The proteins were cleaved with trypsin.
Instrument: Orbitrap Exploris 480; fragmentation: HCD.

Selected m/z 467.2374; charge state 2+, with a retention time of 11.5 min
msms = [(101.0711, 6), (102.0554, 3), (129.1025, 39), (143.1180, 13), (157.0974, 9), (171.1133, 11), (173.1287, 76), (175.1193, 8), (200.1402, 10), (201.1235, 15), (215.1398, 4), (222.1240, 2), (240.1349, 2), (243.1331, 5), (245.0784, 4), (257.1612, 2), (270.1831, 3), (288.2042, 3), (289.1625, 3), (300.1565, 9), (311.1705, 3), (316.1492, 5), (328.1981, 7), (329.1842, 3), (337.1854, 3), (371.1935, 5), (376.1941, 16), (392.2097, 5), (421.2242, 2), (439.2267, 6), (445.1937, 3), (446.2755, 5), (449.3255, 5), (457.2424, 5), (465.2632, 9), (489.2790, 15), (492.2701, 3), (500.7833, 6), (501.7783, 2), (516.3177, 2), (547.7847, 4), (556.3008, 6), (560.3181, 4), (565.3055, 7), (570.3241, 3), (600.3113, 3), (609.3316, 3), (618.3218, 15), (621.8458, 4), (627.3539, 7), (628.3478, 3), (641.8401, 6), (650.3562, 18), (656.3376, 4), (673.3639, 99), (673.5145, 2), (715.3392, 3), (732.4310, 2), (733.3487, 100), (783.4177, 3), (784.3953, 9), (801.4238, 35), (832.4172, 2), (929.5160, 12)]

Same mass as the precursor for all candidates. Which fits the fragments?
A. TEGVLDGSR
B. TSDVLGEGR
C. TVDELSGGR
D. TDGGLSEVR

Answer: C
The b and y ions that match come to 2 for A, 2 for B, 10 for C and 2 for D.

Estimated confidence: secure
What each peak is: imm(E) 102.0554, a2 173.1287, y1 175.1193, b2 201.1235, y3 289.1625, b3 316.1492, y4 376.1941, b4 445.1937, y5 489.2790, y6-H2O 600.3113, y6 618.3218, y7-H2O 715.3392, y7 733.3487, y8 832.4172